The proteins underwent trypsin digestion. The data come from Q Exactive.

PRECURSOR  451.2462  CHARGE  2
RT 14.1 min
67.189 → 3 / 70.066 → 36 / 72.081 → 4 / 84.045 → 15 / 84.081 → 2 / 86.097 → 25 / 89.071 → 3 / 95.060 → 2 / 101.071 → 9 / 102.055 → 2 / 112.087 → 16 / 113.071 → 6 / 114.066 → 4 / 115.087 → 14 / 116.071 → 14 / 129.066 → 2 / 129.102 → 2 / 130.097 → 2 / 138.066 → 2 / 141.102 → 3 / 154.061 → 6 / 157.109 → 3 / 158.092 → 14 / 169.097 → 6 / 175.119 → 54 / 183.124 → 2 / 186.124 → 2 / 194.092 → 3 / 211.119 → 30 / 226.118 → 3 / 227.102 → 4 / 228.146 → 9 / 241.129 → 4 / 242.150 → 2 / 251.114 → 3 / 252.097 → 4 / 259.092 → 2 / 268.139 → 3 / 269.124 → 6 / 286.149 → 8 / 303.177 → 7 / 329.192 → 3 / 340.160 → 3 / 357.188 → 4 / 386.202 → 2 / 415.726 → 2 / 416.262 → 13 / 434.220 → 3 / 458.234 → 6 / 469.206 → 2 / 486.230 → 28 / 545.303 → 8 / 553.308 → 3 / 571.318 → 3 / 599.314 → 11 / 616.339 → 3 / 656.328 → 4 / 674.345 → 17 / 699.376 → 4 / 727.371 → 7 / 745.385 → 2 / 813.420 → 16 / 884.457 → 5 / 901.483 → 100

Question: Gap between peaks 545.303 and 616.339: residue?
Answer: A gap of 71.036 fits alanine (A), residue mass 71.037.

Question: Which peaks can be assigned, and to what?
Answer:
84.045,immonium E-H2O
86.097,immonium L/I
101.071,immonium Q
102.055,a1
112.087,immonium R-NH3
157.109,y1-H2O
158.092,y1-NH3
175.119,y1
268.139,b2-H2O
269.124,b2-NH3
286.149,b2
329.192,a3
340.160,b3-NH3
357.188,b3
416.262,y3
458.234,a4
469.206,b4-NH3
486.230,b4
545.303,y4
599.314,y5-NH3
616.339,y5
699.376,a6
727.371,b6
901.483,p

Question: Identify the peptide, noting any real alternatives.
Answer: ERAEQLR (probable)

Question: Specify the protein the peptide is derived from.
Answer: Uncharacterized protein (HFZ78_11335, A0A6H1P181), residues 42 to 48.

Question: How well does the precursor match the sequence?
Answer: Calc. m/z 451.2461, error +0.1 ppm.

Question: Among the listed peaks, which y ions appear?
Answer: y1, y3, y4 and y5.